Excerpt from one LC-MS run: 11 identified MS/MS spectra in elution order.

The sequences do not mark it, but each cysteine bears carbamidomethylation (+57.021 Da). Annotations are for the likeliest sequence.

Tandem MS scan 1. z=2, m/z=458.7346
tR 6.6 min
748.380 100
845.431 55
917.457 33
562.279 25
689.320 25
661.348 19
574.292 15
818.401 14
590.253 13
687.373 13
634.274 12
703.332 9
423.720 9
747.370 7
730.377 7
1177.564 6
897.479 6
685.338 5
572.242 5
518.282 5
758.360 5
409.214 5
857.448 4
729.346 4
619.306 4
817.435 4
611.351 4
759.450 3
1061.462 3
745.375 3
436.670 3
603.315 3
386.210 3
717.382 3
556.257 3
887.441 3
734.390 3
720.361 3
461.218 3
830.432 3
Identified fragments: 562.279 is y6; 661.348 is y7; 748.380 is y8; 845.431 is y9; 730.377 is y8-H2O
Match: APSVSDAAAK (90%)
Modified residues: none
Matched intensity: 46%
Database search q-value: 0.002
Residues whose order the peaks leave open: S5-K10

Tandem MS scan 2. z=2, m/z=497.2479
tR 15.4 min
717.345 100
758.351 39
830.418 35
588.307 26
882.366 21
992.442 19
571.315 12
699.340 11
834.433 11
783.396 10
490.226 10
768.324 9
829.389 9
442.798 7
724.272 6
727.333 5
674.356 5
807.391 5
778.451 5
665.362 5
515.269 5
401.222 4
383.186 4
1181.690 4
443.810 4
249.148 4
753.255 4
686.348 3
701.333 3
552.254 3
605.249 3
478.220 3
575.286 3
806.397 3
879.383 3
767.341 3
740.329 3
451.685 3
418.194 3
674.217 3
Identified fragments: 588.307 is y5; 717.345 is y6; 699.340 is y6-H2O
Match: YIEGLENR (85%)
Modified residues: none
Matched intensity: 33%
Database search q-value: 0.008
Residues whose order the peaks leave open: Y1-I2, G4-R8

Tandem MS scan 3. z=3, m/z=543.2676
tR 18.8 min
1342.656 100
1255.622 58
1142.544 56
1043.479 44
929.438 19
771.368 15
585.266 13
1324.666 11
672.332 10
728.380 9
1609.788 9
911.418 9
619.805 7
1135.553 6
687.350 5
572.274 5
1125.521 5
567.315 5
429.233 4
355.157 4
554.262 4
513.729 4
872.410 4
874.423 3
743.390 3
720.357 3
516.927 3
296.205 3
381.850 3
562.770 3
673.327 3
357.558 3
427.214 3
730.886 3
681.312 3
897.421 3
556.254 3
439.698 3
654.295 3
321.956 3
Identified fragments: 585.266 is y5; 771.368 is y7; 872.410 is y8; 929.438 is y9; 1043.479 is y10; 1142.544 is y11; 1255.622 is y12; 1342.656 is y13; 728.380 is y14²⁺; 654.295 is y6-H2O; 911.418 is y9-H2O; 513.729 is y10-NH3²⁺; 1125.521 is y11-NH3; 562.770 is y11-H2O²⁺; 619.805 is y12-NH3²⁺; 1324.666 is y13-H2O; 355.157 is b4-H2O; 567.315 is b6-H2O; 429.233 is internal DLSL
Match: GDLSLVNGTVSHSADR (99%)
Modified residues: none
Matched intensity: 82%
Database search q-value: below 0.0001
Residues whose order the peaks leave open: G1-D2, V10-S11, H12-R16

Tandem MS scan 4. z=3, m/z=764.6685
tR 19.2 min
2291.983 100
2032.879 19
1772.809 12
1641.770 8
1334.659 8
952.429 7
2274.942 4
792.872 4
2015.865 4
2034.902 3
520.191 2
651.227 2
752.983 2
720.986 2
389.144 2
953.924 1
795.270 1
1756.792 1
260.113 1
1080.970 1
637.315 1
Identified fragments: 637.315 is y5; 1334.659 is y12; 792.872 is y14²⁺; 1641.770 is y15; 1772.809 is y16; 952.429 is y17²⁺; 2032.879 is y18; 1080.970 is y19²⁺; 720.986 is y19³⁺; 389.144 is b3; 520.191 is b4; 651.227 is b5; 795.270 is b7; 2015.865 is y18-NH3; 2291.983 is parent
Match: MQEMMGSYGPNTAEKPTYEK (90%)
Modified residues: none
Matched intensity: 93%
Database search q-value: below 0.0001
Residues whose order the peaks leave open: G9-K15, P16-K20

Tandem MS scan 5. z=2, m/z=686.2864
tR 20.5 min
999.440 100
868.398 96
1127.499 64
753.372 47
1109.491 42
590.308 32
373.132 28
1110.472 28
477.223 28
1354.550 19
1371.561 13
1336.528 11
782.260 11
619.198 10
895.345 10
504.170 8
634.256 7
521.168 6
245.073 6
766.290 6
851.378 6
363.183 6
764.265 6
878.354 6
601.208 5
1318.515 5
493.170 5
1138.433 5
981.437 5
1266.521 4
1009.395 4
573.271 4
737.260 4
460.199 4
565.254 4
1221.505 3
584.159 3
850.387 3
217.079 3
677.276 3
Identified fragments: 363.183 is y3; 477.223 is y4; 590.308 is y5; 753.372 is y6; 868.398 is y7; 999.440 is y8; 1127.499 is y9; 245.073 is b2; 373.132 is b3; 504.170 is b4; 619.198 is b5; 782.260 is b6; 895.345 is b7; 1009.395 is b8; 1138.433 is b9; 460.199 is y4-NH3; 850.387 is y7-H2O; 851.378 is y7-NH3; 981.437 is y8-H2O; 1109.491 is y9-H2O; 1110.472 is y9-NH3; 764.265 is b6-H2O; 217.079 is a2; 677.276 is parent-H2O²⁺; 1371.561 is parent
Match: DEQMDYLNESK (99%)
Modified residues: none
Matched intensity: 86%
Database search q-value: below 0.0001
Residues whose order the peaks leave open: D1-E2, S10-K11

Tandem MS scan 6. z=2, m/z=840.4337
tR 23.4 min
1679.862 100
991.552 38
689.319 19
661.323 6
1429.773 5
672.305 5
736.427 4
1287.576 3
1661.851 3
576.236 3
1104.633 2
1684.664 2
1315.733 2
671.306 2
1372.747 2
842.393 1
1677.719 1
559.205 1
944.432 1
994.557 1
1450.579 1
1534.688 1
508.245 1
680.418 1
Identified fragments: 736.427 is y8; 991.552 is y11; 1104.633 is y12; 1315.733 is y14; 1372.747 is y15; 1429.773 is y16; 576.236 is b6; 689.319 is b7; 944.432 is b10; 559.205 is b6-NH3; 671.306 is b7-H2O; 672.305 is b7-NH3; 661.323 is a7; 1679.862 is parent
Match: YSGGPNIPSAGPPPVAAK (90%)
Modified residues: none
Matched intensity: 92%
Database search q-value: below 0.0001
Residues whose order the peaks leave open: Y1-S2, P5-N6, P8-A10, G11-K18

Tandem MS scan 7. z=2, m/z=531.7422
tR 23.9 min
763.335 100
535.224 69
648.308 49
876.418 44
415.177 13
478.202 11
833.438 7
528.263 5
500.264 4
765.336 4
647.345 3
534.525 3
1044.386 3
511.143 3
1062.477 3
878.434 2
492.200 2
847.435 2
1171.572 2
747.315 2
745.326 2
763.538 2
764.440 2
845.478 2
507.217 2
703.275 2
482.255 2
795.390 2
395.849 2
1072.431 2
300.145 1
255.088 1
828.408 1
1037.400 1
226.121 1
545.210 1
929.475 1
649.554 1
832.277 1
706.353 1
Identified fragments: 478.202 is y4; 535.224 is y5; 648.308 is y6; 763.335 is y7; 876.418 is y8; 415.177 is b4; 528.263 is b5; 745.326 is y7-H2O; 500.264 is a5; 1062.477 is parent
Match: GELDLGGMDR (99%)
Modified residues: none
Matched intensity: 83%
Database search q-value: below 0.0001
Residues whose order the peaks leave open: G1-E2, G7-R10

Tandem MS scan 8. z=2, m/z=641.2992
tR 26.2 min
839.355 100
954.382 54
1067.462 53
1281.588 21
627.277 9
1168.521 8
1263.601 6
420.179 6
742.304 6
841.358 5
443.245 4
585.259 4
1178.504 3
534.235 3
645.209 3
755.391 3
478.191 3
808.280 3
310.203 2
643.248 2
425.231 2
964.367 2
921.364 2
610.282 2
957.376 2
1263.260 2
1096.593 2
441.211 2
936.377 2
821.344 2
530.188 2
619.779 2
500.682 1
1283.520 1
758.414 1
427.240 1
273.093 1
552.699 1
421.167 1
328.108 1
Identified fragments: 441.211 is y3; 627.277 is y5; 742.304 is y6; 839.355 is y7; 420.179 is y7²⁺; 954.382 is y8; 1067.462 is y9; 534.235 is y9²⁺; 1168.521 is y10; 443.245 is b4; 821.344 is y7-H2O; 936.377 is y8-H2O; 425.231 is b4-H2O; 1281.588 is parent; 530.188 is internal PDEGM
Match: LTIDPDEGMYK (99%)
Modified residues: none
Matched intensity: 83%
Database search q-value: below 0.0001
Residues whose order the peaks leave open: E7-G8, M9-K11

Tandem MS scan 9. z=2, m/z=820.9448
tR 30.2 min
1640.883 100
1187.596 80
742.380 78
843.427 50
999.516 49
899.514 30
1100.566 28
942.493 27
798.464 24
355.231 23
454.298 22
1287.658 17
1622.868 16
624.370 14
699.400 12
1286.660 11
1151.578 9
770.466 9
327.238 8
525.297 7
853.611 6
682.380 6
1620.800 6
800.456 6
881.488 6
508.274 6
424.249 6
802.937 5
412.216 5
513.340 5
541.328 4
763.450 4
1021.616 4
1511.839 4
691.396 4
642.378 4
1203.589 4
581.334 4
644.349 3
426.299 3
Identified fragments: 742.380 is y7; 843.427 is y8; 942.493 is y9; 999.516 is y10; 1100.566 is y11; 1187.596 is y12; 1286.660 is y13; 355.231 is b4; 454.298 is b5; 541.328 is b6; 642.378 is b7; 699.400 is b8; 798.464 is b9; 899.514 is b10; 624.370 is b7-H2O; 327.238 is a4; 513.340 is a6; 1640.883 is parent; 1287.658 is y13+i
Match: AGLLVSTGVTPGANLDR (90%)
Modified residues: none
Matched intensity: 83%
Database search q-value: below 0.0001
Residues whose order the peaks leave open: A1-L4, P11-R17

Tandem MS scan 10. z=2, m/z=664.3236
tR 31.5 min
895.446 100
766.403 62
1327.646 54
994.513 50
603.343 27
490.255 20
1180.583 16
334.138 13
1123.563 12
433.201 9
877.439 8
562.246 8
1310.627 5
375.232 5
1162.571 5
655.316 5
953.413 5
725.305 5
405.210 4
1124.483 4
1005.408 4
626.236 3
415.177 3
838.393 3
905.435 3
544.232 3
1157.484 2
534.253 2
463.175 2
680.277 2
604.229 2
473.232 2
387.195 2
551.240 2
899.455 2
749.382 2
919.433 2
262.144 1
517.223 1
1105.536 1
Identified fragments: 262.144 is y2; 375.232 is y3; 490.255 is y4; 603.343 is y5; 766.403 is y6; 895.446 is y7; 994.513 is y8; 1123.563 is y9; 1180.583 is y10; 334.138 is b3; 433.201 is b4; 562.246 is b5; 725.305 is b6; 838.393 is b7; 953.413 is b8; 473.232 is y4-NH3; 749.382 is y6-NH3; 877.439 is y7-H2O; 1105.536 is y9-H2O; 1162.571 is y10-H2O; 544.232 is b5-H2O; 405.210 is a4; 534.253 is a5; 655.316 is parent-H2O²⁺; 1327.646 is parent; 415.177 is internal GEVE
Match: FGEVEYLDISR (99%)
Modified residues: none
Matched intensity: 92%
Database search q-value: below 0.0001
Residues whose order the peaks leave open: S10-R11

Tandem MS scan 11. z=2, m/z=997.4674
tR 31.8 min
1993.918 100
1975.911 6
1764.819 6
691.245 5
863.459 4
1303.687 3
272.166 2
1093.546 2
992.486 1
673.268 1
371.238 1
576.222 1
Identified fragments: 272.166 is y2; 371.238 is y3; 863.459 is y7; 1093.546 is y9; 1303.687 is y11; 1764.819 is y16; 576.222 is b6; 691.245 is b7; 1993.918 is parent
Match: TQSGSDDPLTESYEIVPR (90%)
Modified residues: none
Matched intensity: 94%
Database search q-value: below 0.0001
Residues whose order the peaks leave open: T1-Q2, S3-D6, P8-L9, T10-E11, S12-I15, P17-R18

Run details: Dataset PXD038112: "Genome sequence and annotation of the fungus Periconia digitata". The sample was sourced from Periconia digitata. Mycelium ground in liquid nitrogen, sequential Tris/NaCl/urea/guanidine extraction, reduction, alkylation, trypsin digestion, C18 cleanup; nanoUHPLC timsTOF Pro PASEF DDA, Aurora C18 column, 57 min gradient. Recorded for this sample: strain: Y3 (CNCM I-4278); material: mycelium. The enzyme used for digestion was trypsin. Instrument for these spectra: timsTOF Pro.